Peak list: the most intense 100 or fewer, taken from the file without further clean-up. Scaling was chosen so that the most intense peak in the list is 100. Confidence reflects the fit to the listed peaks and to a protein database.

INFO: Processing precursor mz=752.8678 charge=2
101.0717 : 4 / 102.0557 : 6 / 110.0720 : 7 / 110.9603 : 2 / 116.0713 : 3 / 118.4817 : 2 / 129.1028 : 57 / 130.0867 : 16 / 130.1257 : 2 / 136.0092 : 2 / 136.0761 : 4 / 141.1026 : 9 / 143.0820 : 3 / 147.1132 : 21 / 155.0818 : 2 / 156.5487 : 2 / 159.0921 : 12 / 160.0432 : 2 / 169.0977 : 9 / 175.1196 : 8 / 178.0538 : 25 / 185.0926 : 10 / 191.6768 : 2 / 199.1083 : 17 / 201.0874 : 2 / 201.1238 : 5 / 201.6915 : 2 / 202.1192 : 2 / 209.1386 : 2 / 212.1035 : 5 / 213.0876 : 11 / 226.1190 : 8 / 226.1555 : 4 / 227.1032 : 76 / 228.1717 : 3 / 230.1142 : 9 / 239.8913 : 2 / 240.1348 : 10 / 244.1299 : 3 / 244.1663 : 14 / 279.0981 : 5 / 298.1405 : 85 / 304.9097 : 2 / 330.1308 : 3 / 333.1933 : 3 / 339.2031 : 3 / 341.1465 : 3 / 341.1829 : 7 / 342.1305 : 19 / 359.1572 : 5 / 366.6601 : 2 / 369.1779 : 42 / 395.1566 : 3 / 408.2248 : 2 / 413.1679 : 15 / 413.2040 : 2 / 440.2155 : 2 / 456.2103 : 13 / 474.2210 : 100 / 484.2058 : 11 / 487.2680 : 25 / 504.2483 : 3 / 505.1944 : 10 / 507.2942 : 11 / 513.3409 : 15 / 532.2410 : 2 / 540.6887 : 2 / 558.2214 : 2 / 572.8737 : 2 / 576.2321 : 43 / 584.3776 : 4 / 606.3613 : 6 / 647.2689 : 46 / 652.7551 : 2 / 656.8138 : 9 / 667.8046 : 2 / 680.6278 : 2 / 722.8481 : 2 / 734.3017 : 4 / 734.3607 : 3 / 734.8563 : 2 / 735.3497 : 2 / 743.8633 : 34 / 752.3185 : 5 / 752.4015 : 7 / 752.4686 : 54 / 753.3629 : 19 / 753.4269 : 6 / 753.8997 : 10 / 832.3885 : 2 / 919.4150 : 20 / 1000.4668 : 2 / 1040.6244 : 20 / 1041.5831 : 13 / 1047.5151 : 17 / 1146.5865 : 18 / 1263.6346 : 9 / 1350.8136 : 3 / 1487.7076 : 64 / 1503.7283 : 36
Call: QTEVKSEESPGWK (confidence 99%)
PTMs: none
Calculated mass: 1503.7205 Da
Error: +0.3 ppm
Marked peaks:
- y1, 147.1132
- y2, 333.1933
- y4, 487.2680
- y7, 832.3885
- y8, 919.4150
- y9, 1047.5151
- y10, 1146.5865
- b2, 230.1142
- b3, 359.1572
- y1-H2O, 129.1028
- y1-NH3, 130.0867
- b2-H2O, 212.1035
- b2-NH3, 213.0876
- b3-H2O, 341.1465
- b3-NH3, 342.1305
- b4-H2O, 440.2155
- b9-H2O, 1000.4668
- a1, 101.0717
- a2, 202.1192
- parent-H2O++, 743.8633
- imm(E), 102.0557
- imm(W), 159.0921

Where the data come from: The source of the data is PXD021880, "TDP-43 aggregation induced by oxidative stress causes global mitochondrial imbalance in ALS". Source organism: Mus musculus. Enzyme: trypsin. Tandem mass spectra were obtained on Q Exactive HF. Processing: isotope clusters collapsed and converted to charge 1; other peaks left as measured.